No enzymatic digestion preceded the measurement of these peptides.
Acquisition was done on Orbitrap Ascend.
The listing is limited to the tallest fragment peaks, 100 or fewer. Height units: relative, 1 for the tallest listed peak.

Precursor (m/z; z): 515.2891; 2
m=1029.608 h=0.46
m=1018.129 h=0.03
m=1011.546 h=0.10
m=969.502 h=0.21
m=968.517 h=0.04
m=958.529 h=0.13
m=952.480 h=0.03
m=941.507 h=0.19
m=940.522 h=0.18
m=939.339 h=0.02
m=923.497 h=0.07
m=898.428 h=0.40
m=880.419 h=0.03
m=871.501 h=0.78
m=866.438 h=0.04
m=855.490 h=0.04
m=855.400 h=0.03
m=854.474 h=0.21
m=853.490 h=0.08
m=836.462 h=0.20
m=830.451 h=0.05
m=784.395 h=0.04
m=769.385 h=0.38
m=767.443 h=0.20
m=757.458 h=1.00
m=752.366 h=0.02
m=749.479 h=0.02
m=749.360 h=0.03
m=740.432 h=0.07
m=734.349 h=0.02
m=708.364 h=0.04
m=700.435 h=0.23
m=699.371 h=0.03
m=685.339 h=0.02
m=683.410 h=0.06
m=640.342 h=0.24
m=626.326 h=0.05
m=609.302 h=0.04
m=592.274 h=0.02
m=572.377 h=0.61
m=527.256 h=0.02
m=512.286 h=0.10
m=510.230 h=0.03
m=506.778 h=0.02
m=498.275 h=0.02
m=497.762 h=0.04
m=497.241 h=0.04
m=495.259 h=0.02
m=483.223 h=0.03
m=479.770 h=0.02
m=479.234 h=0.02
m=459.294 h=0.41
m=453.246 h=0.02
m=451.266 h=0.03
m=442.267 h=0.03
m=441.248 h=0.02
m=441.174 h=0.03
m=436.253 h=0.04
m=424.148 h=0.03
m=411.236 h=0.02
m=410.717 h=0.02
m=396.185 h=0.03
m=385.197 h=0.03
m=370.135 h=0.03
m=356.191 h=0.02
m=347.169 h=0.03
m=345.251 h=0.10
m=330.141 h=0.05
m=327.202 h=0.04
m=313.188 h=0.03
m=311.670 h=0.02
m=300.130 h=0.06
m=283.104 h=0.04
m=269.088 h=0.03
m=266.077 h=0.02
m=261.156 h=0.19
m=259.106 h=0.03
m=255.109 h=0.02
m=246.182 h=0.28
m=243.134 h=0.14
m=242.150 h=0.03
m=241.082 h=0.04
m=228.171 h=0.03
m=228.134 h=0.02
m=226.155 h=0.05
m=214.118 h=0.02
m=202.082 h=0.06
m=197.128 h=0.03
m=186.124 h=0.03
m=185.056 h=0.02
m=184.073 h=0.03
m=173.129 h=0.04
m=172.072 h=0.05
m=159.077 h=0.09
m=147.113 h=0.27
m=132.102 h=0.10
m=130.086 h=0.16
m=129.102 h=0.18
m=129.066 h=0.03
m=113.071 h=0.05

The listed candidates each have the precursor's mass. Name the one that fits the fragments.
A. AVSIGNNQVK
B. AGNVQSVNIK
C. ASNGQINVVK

Result: C, ASNGQINVVK. b and y ions matched to peaks: 5 for A, 5 for B and 14 for C.

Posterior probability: 0.99
Interpreted peaks: 129.102 y1-H2O | 130.086 y1-NH3 | 147.113 y1 | 159.077 b2 | 172.072 internal NG | 184.073 internal SN-H2O | 186.124 internal NV-CO | 202.082 internal SN | 214.118 internal NV | 228.134 internal IN | 228.171 y2-H2O | 242.150 internal QI | 246.182 y2 | 255.109 b3-H2O | 259.106 internal SNG | 300.130 internal NGQ | 313.188 internal NVV | 327.202 internal INV | 330.141 b4 | 345.251 y3 | 356.191 internal QIN | 436.253 y8(2+) | 441.174 b5-NH3 | 442.267 y4-NH3 | 459.294 y4 | 479.770 y9(2+) | 506.778 p-NH3(2+) | 572.377 y5 | 683.410 y6-NH3 | 700.435 y6 | 740.432 y7-NH3 | 757.458 y7 | 784.395 b8 | 854.474 y8-NH3 | 866.438 b9-NH3 | 871.501 y8 | 940.522 y9-H2O | 941.507 y9-NH3 | 958.529 y9
Likely also present: KPNATQEEL (2+), giving 132.102 y1 | 226.155 b2 | 411.236 b4 | 512.286 b5 | 640.342 b6 | 769.385 b7 | 898.428 b8